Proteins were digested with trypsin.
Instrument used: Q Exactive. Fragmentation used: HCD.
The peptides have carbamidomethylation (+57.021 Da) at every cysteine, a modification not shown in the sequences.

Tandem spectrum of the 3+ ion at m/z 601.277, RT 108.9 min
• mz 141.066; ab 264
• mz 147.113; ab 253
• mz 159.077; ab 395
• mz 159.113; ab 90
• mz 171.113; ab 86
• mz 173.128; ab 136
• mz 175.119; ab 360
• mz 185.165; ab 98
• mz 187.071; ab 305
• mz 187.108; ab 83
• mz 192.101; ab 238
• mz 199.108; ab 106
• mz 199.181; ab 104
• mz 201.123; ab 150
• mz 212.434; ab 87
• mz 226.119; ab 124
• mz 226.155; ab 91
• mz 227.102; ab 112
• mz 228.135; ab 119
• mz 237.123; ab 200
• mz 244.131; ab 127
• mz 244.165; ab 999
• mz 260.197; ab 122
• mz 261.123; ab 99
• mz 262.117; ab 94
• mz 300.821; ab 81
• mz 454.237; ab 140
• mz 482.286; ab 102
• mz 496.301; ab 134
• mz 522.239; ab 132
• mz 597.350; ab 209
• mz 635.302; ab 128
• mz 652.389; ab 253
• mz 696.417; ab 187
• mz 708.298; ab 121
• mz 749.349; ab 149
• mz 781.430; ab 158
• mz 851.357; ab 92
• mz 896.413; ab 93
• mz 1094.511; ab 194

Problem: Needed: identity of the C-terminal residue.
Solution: K (lysine).

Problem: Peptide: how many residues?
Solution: 15 amino acid residues.

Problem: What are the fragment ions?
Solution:
147.113 → y1 +K
244.165 → y2 +P
635.302 → y5 +FED
749.349 → y6 +N
896.413 → y7 +F
1094.511 → y9 +PT
187.071 → b2 +GE
708.298 → b6
226.155 → y2-H2O
159.077 → a2
522.239 → internal MDKF

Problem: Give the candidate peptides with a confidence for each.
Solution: GEMDKFPTFNFEDPK (confident)

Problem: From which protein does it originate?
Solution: ATP synthase peripheral stalk subunit F6, mitochondrial (Atp5pf, P21571), residues 85 to 99.